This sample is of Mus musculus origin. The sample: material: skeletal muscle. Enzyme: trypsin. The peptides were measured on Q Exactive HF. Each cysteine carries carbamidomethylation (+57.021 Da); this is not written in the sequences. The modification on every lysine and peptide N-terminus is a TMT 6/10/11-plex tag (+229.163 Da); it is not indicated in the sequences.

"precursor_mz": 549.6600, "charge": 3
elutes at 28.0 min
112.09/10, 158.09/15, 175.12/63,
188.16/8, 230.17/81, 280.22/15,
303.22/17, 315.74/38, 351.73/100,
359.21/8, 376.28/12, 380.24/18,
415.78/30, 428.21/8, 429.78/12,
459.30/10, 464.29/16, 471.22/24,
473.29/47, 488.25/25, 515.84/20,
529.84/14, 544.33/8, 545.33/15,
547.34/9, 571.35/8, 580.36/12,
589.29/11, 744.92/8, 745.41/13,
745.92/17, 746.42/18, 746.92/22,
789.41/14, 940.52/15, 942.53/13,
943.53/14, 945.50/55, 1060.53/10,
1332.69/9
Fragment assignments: immonium R-NH3 = 112.09 | y1-NH3 = 158.09 | y1 = 175.12 | whole tag = 230.17 | b2(2+) = 351.73 | b3(2+) = 380.24 | b4(2+) = 429.78 | b5-H2O(2+) = 464.29 | y4-NH3 = 471.22 | b5(2+) = 473.29 | y4 = 488.25 | b6(2+) = 529.84 | b7-H2O(2+) = 571.35 | b7(2+) = 580.36 | y5 = 589.29 | y7 = 789.41 | y9 = 945.50 | y10 = 1060.53
Candidate: KDGVSITPSER
Probability correct: 0.90
Elemental formula: C65[13C]8H125N17[15N]2O23 | Monoisotopic mass: 1645.9405 Da | Intensity explained: 62% | Source protein: Titin (Ttn, A2ASS6) | Residues: 6909-6919 | Neutral mass: 1645.958 Da | Residues whose order the peaks leave open: P8-E10